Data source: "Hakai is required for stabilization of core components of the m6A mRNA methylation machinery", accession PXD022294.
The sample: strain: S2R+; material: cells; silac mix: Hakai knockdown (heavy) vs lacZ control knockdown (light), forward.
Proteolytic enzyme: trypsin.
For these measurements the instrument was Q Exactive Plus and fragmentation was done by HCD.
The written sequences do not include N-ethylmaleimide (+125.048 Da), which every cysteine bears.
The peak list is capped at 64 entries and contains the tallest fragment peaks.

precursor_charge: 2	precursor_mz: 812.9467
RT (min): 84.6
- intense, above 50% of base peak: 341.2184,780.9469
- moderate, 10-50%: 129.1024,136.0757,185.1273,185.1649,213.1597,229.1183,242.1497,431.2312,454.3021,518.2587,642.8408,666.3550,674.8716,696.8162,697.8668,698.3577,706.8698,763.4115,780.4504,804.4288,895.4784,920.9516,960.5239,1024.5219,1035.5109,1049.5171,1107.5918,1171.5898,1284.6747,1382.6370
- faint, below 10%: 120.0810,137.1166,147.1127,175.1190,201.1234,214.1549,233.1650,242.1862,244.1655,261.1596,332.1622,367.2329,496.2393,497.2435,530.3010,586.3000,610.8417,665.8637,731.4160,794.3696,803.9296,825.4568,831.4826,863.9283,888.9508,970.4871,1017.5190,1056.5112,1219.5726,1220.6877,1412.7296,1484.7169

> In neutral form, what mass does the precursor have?
1623.879 Da, obtained as 2 × (m/z − 1.00728).

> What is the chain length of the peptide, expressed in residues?
Residues: 13.

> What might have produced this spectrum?
1) VLQLFEDNK[+8.0142]VVM[+15.9949]R[+10.0083]	high

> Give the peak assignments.
- 120.0810: F immonium
- 185.1273: y1
- 185.1649: a2
- 213.1597: b2
- 214.1549: int(LQ-CO)
- 233.1650: int(LF-CO)
- 242.1497: int(LQ)
- 261.1596: int(LF)
- 332.1622: y2
- 341.2184: b3
- 367.2329: y3-CH4SO
- 431.2312: y3
- 454.3021: b4
- 518.2587: int(QLFE)
- 530.3010: y4
- 586.3000: y9++
- 610.8417: y10-CH4SO++
- 642.8408: y10++
- 674.8716: y11-CH4SO++
- 697.8668: y11-H2O++
- 698.3577: y11-NH3++
- 706.8698: y11++
- 731.4160: y12-CH4SO++
- 763.4115: y12++
- 780.4504: y6
- 780.9469: precursor-CH4SO++
- 804.4288: precursor-NH3++
- 831.4826: y7-CH4SO
- 895.4784: y7
- 960.5239: y8-CH4SO
- 1024.5219: y8
- 1107.5918: y9-CH4SO
- 1171.5898: y9
- 1284.6747: y10
- 1412.7296: y11

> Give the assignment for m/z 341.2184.
Peak m/z 341.2184 -> b3: the first 3 residues (VLQ), charge 1+.

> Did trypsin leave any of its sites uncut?
None were missed.

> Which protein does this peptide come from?
EG:22E5.5 protein (EG:22E5.5, Q7K7B5), residues 438 to 450; number of other genes with the same peptide: 1.